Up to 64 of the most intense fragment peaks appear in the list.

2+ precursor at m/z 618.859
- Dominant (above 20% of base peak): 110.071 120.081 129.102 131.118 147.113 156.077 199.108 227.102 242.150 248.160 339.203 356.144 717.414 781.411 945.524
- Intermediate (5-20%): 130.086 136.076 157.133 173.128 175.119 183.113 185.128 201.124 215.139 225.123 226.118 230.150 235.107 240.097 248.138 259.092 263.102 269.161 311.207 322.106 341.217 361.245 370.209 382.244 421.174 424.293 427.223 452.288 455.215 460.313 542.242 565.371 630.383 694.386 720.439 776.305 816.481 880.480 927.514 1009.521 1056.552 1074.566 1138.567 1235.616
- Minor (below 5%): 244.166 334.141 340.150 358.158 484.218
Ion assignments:
y1 +H 156.077
y2 +L 269.161
y3 +I 382.244
y7 720.439
b2 +LQ 242.150
b3 +Q 370.209
b2-NH3 225.123
immonium H 110.071
immonium F 120.081
Likeliest peptide: LQQFPGAIILH
Reliability: probable, 85%
Alternative assignments: none of these, unlikely, 15%
Bonds covered: 6 of 10
Protein match: tRNA (Guanine-N(7)-)-methyltransferase non-catalytic subunit wuho (LOC126912713, A0A9R0EAS1)
Location: 285-295
Order not fixed by the main ion series: L1-Q2, P5-I8

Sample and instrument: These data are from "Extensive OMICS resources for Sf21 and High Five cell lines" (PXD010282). Species in the dataset: Spodoptera frugiperda and Trichoplusia ni. Experimental condition: strain: Sf21; material: cells; extract: tryptic peptides, high pH reversed-phase prefractionated; method: MaxQuant Andromeda peak list, HCD FTMS. Cleaved with trypsin. Multiply charged fragments may be listed at their singly charged m/z, since the data were charge-deconvoluted.